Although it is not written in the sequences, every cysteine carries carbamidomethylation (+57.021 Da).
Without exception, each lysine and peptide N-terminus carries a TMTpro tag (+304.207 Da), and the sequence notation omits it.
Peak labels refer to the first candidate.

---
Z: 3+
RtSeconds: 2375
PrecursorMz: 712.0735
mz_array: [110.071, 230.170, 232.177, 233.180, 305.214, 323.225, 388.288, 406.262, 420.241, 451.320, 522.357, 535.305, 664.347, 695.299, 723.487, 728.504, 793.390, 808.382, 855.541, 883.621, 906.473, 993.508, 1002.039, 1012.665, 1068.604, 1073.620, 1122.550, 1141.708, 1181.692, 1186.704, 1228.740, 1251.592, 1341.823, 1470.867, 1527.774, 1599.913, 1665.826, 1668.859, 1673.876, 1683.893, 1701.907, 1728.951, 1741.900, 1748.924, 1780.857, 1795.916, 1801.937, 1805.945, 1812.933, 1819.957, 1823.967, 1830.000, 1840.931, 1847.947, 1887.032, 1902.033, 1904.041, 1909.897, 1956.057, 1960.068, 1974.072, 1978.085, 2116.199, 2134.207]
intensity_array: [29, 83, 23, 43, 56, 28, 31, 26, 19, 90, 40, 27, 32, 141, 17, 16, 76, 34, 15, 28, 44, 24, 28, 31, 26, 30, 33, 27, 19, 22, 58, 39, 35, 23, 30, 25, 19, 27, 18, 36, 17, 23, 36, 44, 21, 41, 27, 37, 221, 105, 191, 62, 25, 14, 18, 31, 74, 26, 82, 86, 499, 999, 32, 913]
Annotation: y1 +K (451.320); y2 +K (883.621); y3 +E (1012.665); y4 +E (1141.708); y5 +S (1228.740); y6 +L (1341.823); y7 +E (1470.867); y8 +E (1599.913); y9 +E (1728.951); b1 +T (406.262); b2 +E (535.305); b3 +E (664.347); b4 +E (793.390); b5 +L (906.473); b6 +S (993.508); b7 +E (1122.550); b8 +E (1251.592); b9 +K (1683.893); parent (2134.207); cleaved tag (305.214)
Candidate sequences:
  TEEELSEEKK (prob. 90%)
Modifications: only the fixed ones
Mass error: +0.0 ppm
Share of listed intensity explained: 32%
Cleavages seen: 9 of 9
Order not fixed by the main ion series: none

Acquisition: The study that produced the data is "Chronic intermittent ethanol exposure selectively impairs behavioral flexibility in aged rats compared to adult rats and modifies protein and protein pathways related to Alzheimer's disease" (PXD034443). Sample organism: Rattus norvegicus. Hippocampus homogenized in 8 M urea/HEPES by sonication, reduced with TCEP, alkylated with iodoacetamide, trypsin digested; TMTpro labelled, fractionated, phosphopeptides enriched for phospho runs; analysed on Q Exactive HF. Conditions of this sample: material: hippocampus; time: young adult (8 weeks old at start); tmt mix: ethanol gavage and water gavage rats; fraction: 14. Peptides were generated by digestion with trypsin. Tandem mass spectra were obtained on Q Exactive HF.